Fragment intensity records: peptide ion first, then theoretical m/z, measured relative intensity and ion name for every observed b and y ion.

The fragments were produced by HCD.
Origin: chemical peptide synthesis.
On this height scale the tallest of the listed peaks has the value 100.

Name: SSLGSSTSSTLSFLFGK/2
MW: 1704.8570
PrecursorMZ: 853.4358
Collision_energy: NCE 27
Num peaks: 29
147.113 9 y1
175.071 17 b2
204.134 50 y2
288.155 12 b3
345.177 30 b4
351.203 67 y3
432.209 13 b5
464.287 38 y4
519.241 5 b6
611.355 27 y5
620.289 7 b7
681.351 2 y13 2+
698.387 57 y6
707.321 6 b8
709.862 6 y14 2+
766.404 32 y15 2+
809.920 2 y16 2+
811.471 29 y7
895.400 2 b10
912.519 35 y8
999.551 63 y9
1008.484 2 b11
1086.583 100 y10
1187.631 75 y11
1274.663 85 y12
1355.669 3 b14
1361.695 50 y13
1418.716 85 y14
1531.800 2 y15

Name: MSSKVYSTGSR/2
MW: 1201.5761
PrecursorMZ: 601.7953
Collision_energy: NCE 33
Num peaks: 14
175.119 17 y1
219.080 7 b2
420.220 7 y4
434.207 9 b4
449.243 14 y8 2+
492.759 18 y9 2+
507.252 25 y5
533.275 24 b5
536.275 18 y10 2+
670.315 100 y6
769.384 75 y7
897.479 9 y8
984.511 14 y9
1071.543 13 y10

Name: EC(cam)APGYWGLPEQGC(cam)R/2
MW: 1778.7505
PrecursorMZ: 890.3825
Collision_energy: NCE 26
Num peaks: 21
175.119 3 y1
290.081 10 b2
361.118 11 b3
392.171 6 y3
515.192 1 b5
520.230 5 y4
649.272 2 y5
678.255 9 b6
710.327 85 y12 2+
745.846 23 y13 2+
746.325 100 y6
859.409 10 y7
864.334 10 b7
916.431 51 y8
921.356 3 b8
1034.440 12 b9
1102.510 37 y9
1265.573 4 y10
1322.595 5 y11
1419.647 28 y12
1490.685 3 y13

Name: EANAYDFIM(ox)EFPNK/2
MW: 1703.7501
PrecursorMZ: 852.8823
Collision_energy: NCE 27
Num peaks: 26
147.113 4 y1
201.087 10 b2
261.156 8 y2
315.130 35 b3
358.208 100 y3
386.167 32 b4
505.277 34 y4
549.230 9 b5
634.320 13 y5
660.302 6 y10 2+
664.257 6 b6
695.821 1 y11 2+
752.842 3 y12 2+
781.355 37 y6
788.361 1 y13 2+
811.326 5 b7
894.439 28 y7
924.410 4 b8
1041.507 33 y8
1071.445 2 b9
1156.534 81 y9
1200.488 4 b10
1319.598 67 y10
1347.556 4 b11
1390.635 18 y11
1504.678 6 y12

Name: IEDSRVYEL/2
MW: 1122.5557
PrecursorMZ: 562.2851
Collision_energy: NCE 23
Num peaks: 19
132.102 16 y1
243.134 74 b2
261.145 11 y2
350.685 1 b6 2+
358.161 5 b3
424.208 5 y3
432.217 6 b7 2+
445.193 1 b4
496.738 43 b8 2+
505.743 2 y8 2+
523.276 2 y4
601.294 6 b5
679.377 2 y5
700.362 16 b6
766.409 11 y6
863.426 42 b7
881.436 100 y7
992.468 43 b8
1010.479 45 y8